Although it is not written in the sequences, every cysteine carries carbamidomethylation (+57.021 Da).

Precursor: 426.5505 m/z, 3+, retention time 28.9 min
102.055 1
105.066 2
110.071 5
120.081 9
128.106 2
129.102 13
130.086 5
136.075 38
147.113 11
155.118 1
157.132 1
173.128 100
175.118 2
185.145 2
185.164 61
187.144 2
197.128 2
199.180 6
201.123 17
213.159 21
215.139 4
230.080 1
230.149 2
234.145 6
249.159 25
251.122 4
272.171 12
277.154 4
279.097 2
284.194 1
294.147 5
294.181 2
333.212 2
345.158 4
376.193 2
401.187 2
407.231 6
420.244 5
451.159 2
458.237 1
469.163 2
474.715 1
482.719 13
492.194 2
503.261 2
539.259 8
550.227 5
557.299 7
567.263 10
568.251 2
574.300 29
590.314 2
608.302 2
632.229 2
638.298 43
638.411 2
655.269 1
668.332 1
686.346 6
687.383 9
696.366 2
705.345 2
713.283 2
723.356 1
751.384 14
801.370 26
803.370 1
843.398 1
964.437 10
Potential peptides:
1) SILYDEHSVSK [confident, 99%]
Mods: none
Matched intensity: 51%
Cleavages seen: 9 of 10
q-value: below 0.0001
Protein match: Proteasome subunit alpha type (100115262, A0A7M7G9N9)
Protein's organism: Nasonia vitripennis
Fragment assignments: 147.113 y1 | 234.145 y2 | 333.212 y3 | 420.244 y4 | 557.299 y5 | 686.346 y6 | 801.370 y7 | 401.187 y7++ | 964.437 y8 | 482.719 y8++ | 539.259 y9++ | 201.123 b2 | 129.102 y1-H2O | 130.086 y1-NH3 | 668.332 y6-H2O | 173.128 a2 | 249.159 internal LY-CO | 277.154 internal LY | 279.097 internal YD | 469.163 internal DEHS | 102.055 Imm-E | 110.071 Imm-H | 136.075 Imm-Y
Probable second peptide in the scan: VLACLM[Oxidation]K, 2+, precursor 425.73. Ions: 213.159 b2 | 284.194 b3 | 294.147 y2 | 407.231 y3 | 567.263 y4 | 638.298 y5 | 751.384 y6

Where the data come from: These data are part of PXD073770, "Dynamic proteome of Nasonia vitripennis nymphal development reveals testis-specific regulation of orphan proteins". This sample is of Nasonia vitripennis origin. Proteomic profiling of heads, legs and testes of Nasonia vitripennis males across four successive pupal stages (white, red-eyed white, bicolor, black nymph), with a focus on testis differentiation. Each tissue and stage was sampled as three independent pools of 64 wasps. The digest was prepared with trypsin. Instrument: Q Exactive HF.